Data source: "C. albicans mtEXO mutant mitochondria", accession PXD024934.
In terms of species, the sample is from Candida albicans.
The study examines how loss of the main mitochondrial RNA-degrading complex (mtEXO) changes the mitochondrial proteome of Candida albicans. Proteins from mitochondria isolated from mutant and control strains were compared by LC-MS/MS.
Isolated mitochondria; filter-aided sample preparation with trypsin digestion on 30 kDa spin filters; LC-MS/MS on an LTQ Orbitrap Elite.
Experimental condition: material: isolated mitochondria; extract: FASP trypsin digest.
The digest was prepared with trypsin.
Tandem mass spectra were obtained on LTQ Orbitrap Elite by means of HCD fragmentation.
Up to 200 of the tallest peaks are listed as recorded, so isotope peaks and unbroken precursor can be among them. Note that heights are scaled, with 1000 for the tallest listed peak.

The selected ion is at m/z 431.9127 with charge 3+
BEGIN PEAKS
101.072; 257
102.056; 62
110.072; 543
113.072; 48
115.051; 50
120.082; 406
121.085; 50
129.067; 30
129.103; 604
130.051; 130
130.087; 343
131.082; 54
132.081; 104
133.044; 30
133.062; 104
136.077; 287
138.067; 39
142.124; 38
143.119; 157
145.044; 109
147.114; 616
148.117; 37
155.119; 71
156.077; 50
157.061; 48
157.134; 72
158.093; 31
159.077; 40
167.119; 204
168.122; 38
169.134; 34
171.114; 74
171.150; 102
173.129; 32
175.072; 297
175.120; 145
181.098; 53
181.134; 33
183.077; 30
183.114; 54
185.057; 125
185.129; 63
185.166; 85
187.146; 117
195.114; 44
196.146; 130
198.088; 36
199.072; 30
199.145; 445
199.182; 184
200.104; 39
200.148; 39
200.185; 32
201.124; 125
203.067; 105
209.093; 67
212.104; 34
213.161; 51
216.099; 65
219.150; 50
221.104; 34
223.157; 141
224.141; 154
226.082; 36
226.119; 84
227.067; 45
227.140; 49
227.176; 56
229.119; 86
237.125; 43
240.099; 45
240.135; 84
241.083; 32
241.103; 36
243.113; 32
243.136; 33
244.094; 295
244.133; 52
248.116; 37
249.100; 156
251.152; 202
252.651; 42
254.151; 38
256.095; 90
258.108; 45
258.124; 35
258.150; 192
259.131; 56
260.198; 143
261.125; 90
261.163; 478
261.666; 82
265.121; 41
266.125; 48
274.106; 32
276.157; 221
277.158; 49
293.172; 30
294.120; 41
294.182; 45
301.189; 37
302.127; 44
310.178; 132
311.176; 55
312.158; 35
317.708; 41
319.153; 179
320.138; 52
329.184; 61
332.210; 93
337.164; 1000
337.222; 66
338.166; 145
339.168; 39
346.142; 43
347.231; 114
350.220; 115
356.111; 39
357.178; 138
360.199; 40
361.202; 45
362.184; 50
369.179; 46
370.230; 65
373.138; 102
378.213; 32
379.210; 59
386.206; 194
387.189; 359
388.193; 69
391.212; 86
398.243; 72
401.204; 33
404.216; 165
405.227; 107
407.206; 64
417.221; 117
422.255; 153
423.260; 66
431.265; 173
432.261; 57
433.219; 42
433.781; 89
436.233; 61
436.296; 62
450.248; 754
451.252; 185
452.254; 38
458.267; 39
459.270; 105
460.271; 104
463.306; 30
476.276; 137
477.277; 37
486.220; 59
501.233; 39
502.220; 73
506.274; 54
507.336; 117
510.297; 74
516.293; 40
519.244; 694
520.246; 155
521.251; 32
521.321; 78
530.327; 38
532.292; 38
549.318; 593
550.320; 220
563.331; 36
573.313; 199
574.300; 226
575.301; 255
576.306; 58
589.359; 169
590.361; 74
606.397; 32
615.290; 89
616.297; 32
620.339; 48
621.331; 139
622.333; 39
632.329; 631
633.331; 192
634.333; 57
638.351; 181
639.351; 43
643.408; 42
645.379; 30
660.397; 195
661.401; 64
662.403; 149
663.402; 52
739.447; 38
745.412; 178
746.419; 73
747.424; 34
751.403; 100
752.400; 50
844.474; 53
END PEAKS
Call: AQHIVILDQEK
P(correct): 99%
PTMs: none
Calculated monoisotopic mass: 1292.7089 Da
Precursor mass error: +5.7 ppm
Matched intensity: 44%
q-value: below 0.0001
Organism: Candida albicans
Measured neutral mass: 1292.716 Da
Order taken from the database: A1-Q2
Peak assignments:
b3+: 337.164
b4+: 450.248
y4+: 519.244
y5+: 632.329
y1+: 147.114
y1-H2O+: 129.103
b5+: 549.318
Imm-H: 110.072
y3-NH3+: 387.189
y1-NH3+: 130.087
Imm-Q: 101.072
y2+: 276.157
b5+ isotope: 550.320
y3-H2O+: 386.206
y5+ isotope: 633.331
b4+ isotope: 451.252
b3-H2O+: 319.153
y6+: 745.412
y3+: 404.216
y4+ isotope: 520.246
a4+: 422.255
b6+: 662.403
b3+ isotope: 338.166
int(LDQ): 357.178
int(HIV): 350.220
int(DQE): 373.138
a5+: 521.321
y6+ isotope: 746.419
y4-NH3+: 502.220
y3-NH3+ isotope: 388.193
a4+ isotope: 423.260
Imm-E: 102.056
int(QHI): 379.210
int(LDQE): 486.220
y5+ 2nd isotope: 634.333
y2-NH3+: 259.131
b3-NH3+: 320.138
b6+ isotope: 663.402
y2+ isotope: 277.158
b2+: 200.104
y4-H2O+: 501.233
b3+ 2nd isotope: 339.168
b5-NH3+: 532.292
b4+ 2nd isotope: 452.254
y1+ isotope: 148.117
y6+ 2nd isotope: 747.424
y4+ 2nd isotope: 521.251
b6-NH3+: 645.379
int(HIVI): 463.306
b2-NH3+: 183.077